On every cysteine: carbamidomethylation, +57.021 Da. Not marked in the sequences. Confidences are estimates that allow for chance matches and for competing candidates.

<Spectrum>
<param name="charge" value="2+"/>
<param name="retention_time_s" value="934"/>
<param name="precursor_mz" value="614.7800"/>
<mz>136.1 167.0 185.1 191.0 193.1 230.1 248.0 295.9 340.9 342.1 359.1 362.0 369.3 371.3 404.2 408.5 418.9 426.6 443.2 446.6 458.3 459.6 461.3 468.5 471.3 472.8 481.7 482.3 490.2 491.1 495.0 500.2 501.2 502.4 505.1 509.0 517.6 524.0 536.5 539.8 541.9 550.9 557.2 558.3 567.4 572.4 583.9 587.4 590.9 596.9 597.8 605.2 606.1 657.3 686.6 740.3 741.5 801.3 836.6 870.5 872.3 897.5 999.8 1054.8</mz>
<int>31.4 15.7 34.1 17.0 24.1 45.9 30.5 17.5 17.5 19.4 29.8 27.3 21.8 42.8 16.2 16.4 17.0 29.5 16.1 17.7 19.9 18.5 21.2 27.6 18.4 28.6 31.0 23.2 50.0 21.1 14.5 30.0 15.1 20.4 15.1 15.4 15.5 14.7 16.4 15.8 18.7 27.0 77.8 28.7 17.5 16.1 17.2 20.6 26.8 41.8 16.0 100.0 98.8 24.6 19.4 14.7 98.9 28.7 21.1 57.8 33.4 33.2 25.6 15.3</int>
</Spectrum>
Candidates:
  DNEEK[+8.0142]DSAFR[+10.0083], probability 0.99
Modifications: a heavy SILAC label on K5 and a heavy SILAC label on R10
Molecular formula: C37[13C]12H75N9[15N]6O21
Theoretical neutral mass: 1227.5487 Da
Residues the ladder does not order: S7-A8
Assigned peaks:
  185.1 y_1
  230.1 b_2
  342.1 b_3-NH3
  359.1 b_3
  371.3 y_6++
  471.3 b_4-NH3
  490.2 y_4
  491.1 y_4 iso1
  500.2 y_8++
  557.2 y_9++
  605.2 y_5
  741.5 y_6
  870.5 y_7
  897.5 b_8

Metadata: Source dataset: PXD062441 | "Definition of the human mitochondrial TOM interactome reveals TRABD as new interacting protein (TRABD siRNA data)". The sample was sourced from Homo sapiens. The sample: strain: HEK293 Flp-In T-REx; material: whole cell lysate; medium: SILAC DMEM high glucose with 10% dialyzed FBS; time: 72 h after siRNA transfection; silac mix: TRABD siRNA versus non-targeting siRNA. The digestion used trypsin. MS/MS on Orbitrap Ascend, fragmentation by HCD. Expect fragment mass errors of up to 0.5 m/z.